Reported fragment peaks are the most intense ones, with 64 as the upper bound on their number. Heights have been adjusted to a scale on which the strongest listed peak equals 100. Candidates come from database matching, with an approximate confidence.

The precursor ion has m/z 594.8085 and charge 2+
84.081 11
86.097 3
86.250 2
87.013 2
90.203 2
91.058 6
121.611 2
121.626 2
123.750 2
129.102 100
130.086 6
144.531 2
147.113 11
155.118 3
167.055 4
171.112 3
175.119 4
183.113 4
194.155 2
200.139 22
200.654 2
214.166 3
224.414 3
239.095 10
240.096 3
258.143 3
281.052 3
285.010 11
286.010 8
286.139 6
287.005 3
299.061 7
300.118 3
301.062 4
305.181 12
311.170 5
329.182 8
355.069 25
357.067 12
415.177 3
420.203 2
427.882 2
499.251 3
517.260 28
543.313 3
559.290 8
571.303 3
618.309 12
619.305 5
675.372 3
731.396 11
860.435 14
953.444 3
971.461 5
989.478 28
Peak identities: y1 = 147.113, y3 = 305.181, y5 = 517.260, y6 = 618.309, y7 = 731.396, y8 = 860.435, y9 = 989.478, y10++ = 559.290, b2 = 200.139, b3 = 329.182, b5 = 571.303, b9 = 971.461, y1-H2O = 129.102, y1-NH3 = 130.086, y5-H2O = 499.251, b2-NH3 = 183.113, b3-H2O = 311.170, a5 = 543.313, internal-KE = 258.143, internal-PDS = 300.118, imm K-NH3 = 84.081, imm L/I = 86.097
Peptide matches: {"AKEELTPDSAK": 0.99}
PTMs: none
Precursor error: -0.8 ppm
Share of listed intensity explained: 66%
Cleavages seen: 9 of 10
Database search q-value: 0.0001
Source protein: Chaperone/heat shock protein Hsp12 (ASPBRDRAFT_40835, A0A1L9UNC0)
Residues: 13-23
Residues the ladder does not order: P7-D8

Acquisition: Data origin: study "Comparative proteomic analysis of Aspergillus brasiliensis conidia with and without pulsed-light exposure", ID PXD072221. This one is from Aspergillus brasiliensis CBS 101740. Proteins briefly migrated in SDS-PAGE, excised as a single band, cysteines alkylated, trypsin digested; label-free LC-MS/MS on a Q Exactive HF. Recorded for this sample: strain: CBS 101740; material: conidia; treatment: pulsed light; dose: 1.24 J/cm2. Protease used: trypsin. The data come from Q Exactive HF.